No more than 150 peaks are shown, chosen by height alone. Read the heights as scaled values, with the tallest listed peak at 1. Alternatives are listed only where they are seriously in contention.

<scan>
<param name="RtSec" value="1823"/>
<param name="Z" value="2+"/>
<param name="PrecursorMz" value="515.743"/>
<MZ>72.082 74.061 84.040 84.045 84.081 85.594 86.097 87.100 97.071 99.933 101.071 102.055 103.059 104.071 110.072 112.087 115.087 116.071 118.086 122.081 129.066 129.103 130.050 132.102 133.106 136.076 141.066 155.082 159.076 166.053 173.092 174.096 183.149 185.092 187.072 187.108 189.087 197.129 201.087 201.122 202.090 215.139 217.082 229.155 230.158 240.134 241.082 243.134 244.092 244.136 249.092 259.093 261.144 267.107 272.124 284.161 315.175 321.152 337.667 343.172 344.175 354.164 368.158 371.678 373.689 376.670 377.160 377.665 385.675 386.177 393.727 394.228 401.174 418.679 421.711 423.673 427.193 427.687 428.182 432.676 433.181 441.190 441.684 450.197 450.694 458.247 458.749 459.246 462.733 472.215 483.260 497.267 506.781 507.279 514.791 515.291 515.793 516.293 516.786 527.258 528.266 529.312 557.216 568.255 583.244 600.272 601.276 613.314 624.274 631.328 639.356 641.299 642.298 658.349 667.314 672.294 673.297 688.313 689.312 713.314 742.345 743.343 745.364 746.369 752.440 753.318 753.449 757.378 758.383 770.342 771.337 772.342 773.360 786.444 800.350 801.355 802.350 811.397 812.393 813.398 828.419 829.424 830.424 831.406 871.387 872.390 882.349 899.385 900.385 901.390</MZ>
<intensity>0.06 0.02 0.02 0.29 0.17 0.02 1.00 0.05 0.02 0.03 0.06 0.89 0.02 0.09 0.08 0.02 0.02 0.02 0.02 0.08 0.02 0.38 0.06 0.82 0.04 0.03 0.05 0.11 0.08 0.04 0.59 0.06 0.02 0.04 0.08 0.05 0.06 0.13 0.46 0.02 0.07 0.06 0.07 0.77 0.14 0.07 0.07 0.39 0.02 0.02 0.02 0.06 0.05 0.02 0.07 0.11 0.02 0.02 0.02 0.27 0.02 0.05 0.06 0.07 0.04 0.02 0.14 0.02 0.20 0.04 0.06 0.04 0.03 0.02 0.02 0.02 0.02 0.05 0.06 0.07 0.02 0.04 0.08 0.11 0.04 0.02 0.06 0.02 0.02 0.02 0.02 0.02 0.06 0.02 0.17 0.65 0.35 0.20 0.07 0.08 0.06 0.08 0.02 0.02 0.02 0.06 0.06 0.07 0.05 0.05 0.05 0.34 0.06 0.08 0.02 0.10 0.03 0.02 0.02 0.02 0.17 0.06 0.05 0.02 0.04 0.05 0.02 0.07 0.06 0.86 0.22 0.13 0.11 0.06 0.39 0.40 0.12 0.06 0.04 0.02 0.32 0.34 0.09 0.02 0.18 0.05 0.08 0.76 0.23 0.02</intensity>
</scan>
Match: GERPSNEEI (very strong)
Mods: none; Chemical formula: C41H67N13O18; Explained intensity: 44%; Species: Homo sapiens; Measured neutral mass: 1029.471 Da
Assigned peaks: imm(E-H2O) (84.045); imm(L/I) (86.097); imm(L/I) isotope (87.100); imm(E) (102.055); imm(E) isotope (103.059); imm(R-NH3) (112.087); y1+ (132.102); y1+ isotope (133.106); a2+ (159.076); b2+ (187.072); y2-H2O+ (243.134); y2-H2O+ isotope (244.136); y2+ (261.144); a3+ (315.175); b6++ (321.152); b3+ (343.172); b3+ isotope (344.175); b7-H2O++ (376.670); b7-NH3++ (377.160); b7-NH3++ isotope (377.665); b7++ (385.675); b7++ isotope (386.177); b8-H2O++ (441.190); b8-NH3++ (441.684); b8++ (450.197); b5+ (527.258); b5+ isotope (528.266); internal PSNEE (557.216); b6-NH3+ (624.274); b6+ (641.299); b6+ isotope (642.298); y6+ (688.313); y6+ isotope (689.312); a7+ (742.345); a7+ isotope (743.343); b7-NH3+ (753.318); b7+ (770.342); a8+ (871.387); a8+ isotope (872.390); b8-NH3+ (882.349); b8+ (899.385); b8+ isotope (900.385); b8+ 2nd isotope (901.390)
Looks chimeric with: AEAERDQPL (2+), giving b2+ (201.087); y2+ (229.155); b3+ (272.124); b6+ (672.294); y6+ (757.378); b7+ (800.350); y7+ (828.419)

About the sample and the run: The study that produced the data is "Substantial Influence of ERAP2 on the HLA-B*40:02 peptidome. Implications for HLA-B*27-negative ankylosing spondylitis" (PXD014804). The specimen is from Homo sapiens. Sample details: strain: HMy2.C1R transfected with HLA-B*40:02; material: B lymphoblastoid cells; extract: HLA class I-bound peptides (W6/32 immunoaffinity, acid elution). Proteolytic digestion was not part of the sample preparation. MS/MS on Q Exactive, fragmentation by HCD.